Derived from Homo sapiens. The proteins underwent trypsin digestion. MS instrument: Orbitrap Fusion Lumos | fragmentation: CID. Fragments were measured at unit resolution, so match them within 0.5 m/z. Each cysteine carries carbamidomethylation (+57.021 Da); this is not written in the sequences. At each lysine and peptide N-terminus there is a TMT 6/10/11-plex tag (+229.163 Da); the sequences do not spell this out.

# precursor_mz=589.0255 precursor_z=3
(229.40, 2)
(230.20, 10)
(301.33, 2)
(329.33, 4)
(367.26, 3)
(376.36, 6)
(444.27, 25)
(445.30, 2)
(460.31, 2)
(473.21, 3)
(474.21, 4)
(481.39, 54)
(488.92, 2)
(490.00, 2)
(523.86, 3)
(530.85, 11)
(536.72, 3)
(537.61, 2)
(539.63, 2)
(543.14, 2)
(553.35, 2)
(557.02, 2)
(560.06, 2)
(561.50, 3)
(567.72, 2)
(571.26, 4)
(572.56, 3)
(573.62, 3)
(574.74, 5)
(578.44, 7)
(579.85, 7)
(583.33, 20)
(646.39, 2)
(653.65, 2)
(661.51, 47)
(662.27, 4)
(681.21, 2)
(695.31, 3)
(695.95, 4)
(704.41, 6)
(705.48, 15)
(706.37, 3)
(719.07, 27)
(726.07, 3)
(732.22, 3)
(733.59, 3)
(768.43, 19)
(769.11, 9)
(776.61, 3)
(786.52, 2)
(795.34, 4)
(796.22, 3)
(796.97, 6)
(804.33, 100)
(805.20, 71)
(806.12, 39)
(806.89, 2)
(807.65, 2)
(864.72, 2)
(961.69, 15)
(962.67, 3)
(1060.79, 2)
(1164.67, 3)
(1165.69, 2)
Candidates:
  VDFNVPMKK (firm)
Modified residues: only the fixed ones
Chemical formula: C73[13C]12H140N15[15N]3O19S
Theoretical neutral mass: 1764.0576 Da
Matched intensity: 55%
Backbone bonds with an ion: 6 of 8
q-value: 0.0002
Species: Homo sapiens
Neutral mass: 1764.055 Da
Stretches of unproven order: F3-N4, P6-M7
Fragment assignments: 301.33 [a1], 329.33 [b1], 376.36 [y1], 444.27 [b2], 445.30 [b2+i], 481.39 [y4²⁺], 530.85 [y5²⁺], 583.33 [parent-H2O³⁺], 661.51 [y7²⁺], 705.48 [b4], 706.37 [b4+i], 719.07 [y8²⁺], 733.59 [y2], 804.33 [b5], 961.69 [y4], 962.67 [y4+i], 1060.79 [y5]